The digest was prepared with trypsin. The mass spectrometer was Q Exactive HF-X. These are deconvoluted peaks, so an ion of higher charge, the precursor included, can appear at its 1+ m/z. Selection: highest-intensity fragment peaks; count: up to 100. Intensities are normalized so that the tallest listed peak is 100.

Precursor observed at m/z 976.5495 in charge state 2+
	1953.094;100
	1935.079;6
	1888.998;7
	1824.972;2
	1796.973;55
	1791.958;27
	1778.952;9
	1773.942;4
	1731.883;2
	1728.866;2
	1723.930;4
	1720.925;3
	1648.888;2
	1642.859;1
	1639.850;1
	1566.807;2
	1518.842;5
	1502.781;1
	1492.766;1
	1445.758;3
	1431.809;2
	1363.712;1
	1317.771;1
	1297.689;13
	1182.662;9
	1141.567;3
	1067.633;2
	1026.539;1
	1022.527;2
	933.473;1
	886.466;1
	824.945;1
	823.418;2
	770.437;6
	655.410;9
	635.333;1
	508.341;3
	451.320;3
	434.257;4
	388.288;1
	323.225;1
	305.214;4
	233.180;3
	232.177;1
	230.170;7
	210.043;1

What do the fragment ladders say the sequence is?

Charge 2+ and m/z 976.5495 put the neutral mass of the precursor at 1951.084 Da.

From the C-terminus, the y series, with water plus one proton (19.018) as its origin:
y1 451.320: +432.302 = K(+304.21)
y2 508.341: +57.021 = G
y3 655.410: +147.069 = F
y4 770.437: +115.027 = D
y6 1317.771: +547.334 = a gap, perhaps D + K(+304.21)
y7 1431.809: +114.038 = N
y8 1518.842: +87.033 = S
Subtracting the last y ion from MH+: 433.25 = E with the terminal +304.21

Beginning at a proton (1.007), read the b ions from the N-terminus:
b1 434.257: +433.250 = E with the terminal +304.21
b3 635.333: +201.076 = a gap, perhaps N + S
b4 1067.633: +432.300 = K(+304.21)
b5 1182.662: +115.029 = D
b6 1297.689: +115.027 = D
End of the b ladder to MH+ - H2O: 636.39 = a gap, not read here

Peptide matched to the spectrum: [TMTpro]-ESNK[TMTpro]DDFGK[TMTpro], computed mass 1951.083 Da.

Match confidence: high
Explained peaks: whole tag 305.214; b1 434.257; y1 451.320; y2 508.341; b3 635.333; y3 655.410; y4 770.437; b4 1067.633; b5 1182.662; b6 1297.689; y6 1317.771; y7 1431.809; y8 1518.842